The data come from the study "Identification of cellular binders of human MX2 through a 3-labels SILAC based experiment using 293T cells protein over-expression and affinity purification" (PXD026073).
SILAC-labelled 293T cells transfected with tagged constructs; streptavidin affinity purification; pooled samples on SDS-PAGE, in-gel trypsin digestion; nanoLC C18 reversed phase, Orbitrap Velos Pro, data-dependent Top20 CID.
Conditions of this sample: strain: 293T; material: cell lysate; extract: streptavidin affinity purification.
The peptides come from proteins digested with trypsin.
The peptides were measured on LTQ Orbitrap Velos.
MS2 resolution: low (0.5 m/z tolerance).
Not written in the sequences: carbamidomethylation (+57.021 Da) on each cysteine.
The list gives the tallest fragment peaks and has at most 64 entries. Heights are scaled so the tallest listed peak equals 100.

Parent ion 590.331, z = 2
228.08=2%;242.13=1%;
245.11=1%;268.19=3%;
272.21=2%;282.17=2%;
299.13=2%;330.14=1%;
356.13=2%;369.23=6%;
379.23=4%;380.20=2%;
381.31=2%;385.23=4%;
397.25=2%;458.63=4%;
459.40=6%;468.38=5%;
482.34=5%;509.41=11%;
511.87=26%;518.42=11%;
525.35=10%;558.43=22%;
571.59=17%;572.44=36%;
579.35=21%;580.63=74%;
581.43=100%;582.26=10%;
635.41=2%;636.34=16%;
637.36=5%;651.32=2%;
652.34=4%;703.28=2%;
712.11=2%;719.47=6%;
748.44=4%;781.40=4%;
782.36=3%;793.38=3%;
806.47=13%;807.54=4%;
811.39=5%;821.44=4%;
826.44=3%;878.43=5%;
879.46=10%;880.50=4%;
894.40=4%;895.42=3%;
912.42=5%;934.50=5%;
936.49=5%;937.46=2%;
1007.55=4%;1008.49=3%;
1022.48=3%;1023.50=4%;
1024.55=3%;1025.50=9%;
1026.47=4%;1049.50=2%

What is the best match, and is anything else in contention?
{"SGTQSDK(+8.01)VTLK(+8.01)": 0.99}

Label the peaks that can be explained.
b3-H2O 228.08 | y2 268.19 | b4-H2O 356.13 | y3 369.23 | y4 468.38 | y9-H2O++ 509.41 | y9++ 518.42 | precursor-H2O++ 581.43 | y6 719.47 | b8-H2O 793.38 | y7 806.47 | y7 iso1 807.54 | b8 811.39 | b9-H2O 894.40 | b9 912.42 | y8 934.50 | b10-H2O 1007.55 | b10 1025.50 | b10 iso1 1026.47

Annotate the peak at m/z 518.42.
The peak at m/z 518.42 is assigned to y9++, which represents the last 9 residues (TQSDKVTLK), charge 2+.